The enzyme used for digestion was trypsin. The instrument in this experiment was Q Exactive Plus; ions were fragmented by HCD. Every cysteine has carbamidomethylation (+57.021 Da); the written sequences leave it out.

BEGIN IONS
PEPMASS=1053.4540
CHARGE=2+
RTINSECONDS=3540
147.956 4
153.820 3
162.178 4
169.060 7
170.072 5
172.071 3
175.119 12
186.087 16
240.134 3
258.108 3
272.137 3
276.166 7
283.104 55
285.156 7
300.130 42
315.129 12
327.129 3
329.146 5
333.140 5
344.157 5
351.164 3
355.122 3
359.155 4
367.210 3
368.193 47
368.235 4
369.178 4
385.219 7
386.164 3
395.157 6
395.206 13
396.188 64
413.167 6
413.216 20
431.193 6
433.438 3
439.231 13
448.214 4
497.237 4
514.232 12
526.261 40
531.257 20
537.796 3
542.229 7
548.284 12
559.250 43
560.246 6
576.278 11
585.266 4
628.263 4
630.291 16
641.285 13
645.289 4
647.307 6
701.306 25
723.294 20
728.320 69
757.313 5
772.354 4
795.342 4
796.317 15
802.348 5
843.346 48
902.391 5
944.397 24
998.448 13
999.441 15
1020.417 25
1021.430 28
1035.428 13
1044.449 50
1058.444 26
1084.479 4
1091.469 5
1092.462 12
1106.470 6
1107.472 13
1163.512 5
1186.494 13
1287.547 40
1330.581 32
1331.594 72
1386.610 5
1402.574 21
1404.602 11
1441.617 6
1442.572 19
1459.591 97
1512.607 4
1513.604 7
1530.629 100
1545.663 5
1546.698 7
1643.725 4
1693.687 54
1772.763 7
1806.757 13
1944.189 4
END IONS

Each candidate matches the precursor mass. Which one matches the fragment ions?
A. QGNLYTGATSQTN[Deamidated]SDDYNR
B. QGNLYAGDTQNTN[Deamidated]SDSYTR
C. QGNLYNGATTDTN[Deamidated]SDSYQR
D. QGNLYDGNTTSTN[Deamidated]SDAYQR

Final answer: B, QGNLYAGDTQNTN[Deamidated]SDSYTR.

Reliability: confident, 99%
Identified fragments: y1 at 175.119 | y2 at 276.166 | y3 at 439.231 | y4 at 526.261 | y5 at 641.285 | y6 at 728.320 | y7 at 843.346 | y8 at 944.397 | y9 at 1058.444 | y10 at 1186.494 | y11 at 1287.547 | y12 at 1402.574 | y13 at 1459.591 | y14 at 1530.629 | y15 at 1693.687 | y16 at 1806.757 | b2 at 186.087 | b3 at 300.130 | b4 at 413.216 | b5 at 576.278 | b6 at 647.307 | y13-NH3 at 1442.572 | y14-H2O at 1512.607 | y14-NH3 at 1513.604 | y14-NH3++ at 757.313 | b2-NH3 at 169.060 | b3-NH3 at 283.104 | b4-H2O at 395.206 | b4-NH3 at 396.188 | b5-NH3 at 559.250 | b6-NH3 at 630.291 | b9-H2O at 902.391 | a3 at 272.137 | a4 at 385.219 | a5 at 548.284 | precursor-H2O++ at 1044.449 | internal-GN at 172.071 | internal-GNL at 285.156 | internal-TQN at 344.157